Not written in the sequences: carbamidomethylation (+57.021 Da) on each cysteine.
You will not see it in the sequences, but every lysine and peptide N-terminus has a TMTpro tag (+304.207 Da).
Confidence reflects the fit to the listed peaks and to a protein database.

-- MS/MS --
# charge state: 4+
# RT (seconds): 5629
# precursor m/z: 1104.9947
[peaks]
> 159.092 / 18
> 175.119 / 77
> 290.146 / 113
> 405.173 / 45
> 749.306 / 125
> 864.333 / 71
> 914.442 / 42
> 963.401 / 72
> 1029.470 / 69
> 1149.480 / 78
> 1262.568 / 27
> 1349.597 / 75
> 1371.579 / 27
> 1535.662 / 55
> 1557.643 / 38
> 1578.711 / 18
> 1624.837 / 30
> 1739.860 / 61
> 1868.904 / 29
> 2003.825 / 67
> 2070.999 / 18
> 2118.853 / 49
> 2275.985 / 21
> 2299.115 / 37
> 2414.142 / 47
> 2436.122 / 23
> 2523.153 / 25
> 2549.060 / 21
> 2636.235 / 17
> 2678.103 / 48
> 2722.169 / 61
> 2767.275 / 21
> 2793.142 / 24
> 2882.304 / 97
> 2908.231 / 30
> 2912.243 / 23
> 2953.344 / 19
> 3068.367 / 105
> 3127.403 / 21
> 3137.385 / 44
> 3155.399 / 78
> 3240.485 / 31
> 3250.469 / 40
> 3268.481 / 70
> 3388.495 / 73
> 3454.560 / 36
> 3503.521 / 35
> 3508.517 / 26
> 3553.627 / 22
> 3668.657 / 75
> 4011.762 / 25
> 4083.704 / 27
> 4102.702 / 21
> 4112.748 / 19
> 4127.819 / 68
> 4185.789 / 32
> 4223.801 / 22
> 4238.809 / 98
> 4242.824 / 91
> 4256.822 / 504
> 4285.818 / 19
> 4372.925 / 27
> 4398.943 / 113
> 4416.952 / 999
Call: TETYDDYKDETTIDDSIMDADSLWVDTQDDDR with a sodium ion in place of a proton (+21.982 Da) (unlocalised) 0.90
Protein match: Microtubule-associated protein 2 (Map2, P15146)
Protein positions: 1372-1403
Identified fragments:
4416.95  parent
749.31  y6
290.15  y2
3068.37  b21
2882.30  b19
4242.82  b31
3155.40  b22
1149.48  y9
175.12  y1
1349.60  y11
3668.66  b26
3388.50  y26
963.40  y8
864.33  y7
3268.48  b23
1029.47  b6
4127.82  b30
1739.86  b9
1535.66  y13
2118.85  y18
2678.10  y23
405.17  y3
3137.39  b22-18
914.44  b5
3250.47  b23-18
2299.12  b14
3454.56  b24
3503.52  y27
3240.49  a23
1624.84  b8
1868.90  b10
1262.57  y10
2523.15  b16
2793.14  y24
2436.12  b15
3553.63  b25
3127.40  a22
2767.28  b18
2549.06  y22
2953.34  b20
159.09  imm(W)
2071.00  b12
2636.24  b17

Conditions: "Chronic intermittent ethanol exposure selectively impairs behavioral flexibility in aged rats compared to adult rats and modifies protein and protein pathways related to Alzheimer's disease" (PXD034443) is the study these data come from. Sampled organism(s): Rattus norvegicus. Sample conditions: material: hippocampus; time: aged (70 weeks old at start); tmt mix: ethanol gavage and water gavage rats; fraction: 5. Enzymatic digestion was performed using trypsin. The instrument used was Q Exactive HF.